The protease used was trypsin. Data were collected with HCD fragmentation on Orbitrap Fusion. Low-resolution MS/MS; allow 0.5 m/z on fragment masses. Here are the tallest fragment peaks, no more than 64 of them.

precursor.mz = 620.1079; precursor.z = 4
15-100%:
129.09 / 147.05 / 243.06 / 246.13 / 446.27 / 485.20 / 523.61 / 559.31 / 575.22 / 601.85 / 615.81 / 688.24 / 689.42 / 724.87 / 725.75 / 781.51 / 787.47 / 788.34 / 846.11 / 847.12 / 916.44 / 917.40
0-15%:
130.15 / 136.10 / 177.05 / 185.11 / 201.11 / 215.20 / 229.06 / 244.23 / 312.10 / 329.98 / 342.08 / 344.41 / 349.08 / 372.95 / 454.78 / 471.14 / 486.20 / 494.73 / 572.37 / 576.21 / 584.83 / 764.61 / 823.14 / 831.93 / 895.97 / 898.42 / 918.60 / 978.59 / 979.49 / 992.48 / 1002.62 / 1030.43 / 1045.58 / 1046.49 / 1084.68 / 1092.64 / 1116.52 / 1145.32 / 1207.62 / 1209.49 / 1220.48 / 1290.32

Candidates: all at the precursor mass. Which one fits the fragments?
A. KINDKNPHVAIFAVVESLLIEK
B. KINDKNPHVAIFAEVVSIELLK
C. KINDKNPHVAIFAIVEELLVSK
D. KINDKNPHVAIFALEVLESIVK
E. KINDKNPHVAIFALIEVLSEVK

Option D. Compare the matched b and y ions: 12 for A, 11 for B, 16 for C, 21 for D and 16 for E.

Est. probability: 99%
Marked peaks: 147.05 [y1]; 246.13 [y2]; 446.27 [y4]; 575.22 [y5]; 688.24 [y6]; 787.47 [y7]; 916.44 [y8]; 471.14 [b4]; 1046.49 [b9]; 559.31 [b10²⁺]; 689.42 [b12²⁺]; 724.87 [b13²⁺]; 781.51 [b14²⁺]; 846.11 [b15²⁺]; 895.97 [b16²⁺]; 1116.52 [b20²⁺]; 129.09 [y1-H2O]; 229.06 [y2-NH3]; 898.42 [y8-H2O]; 576.21 [y5 13C]; 917.40 [y8 13C]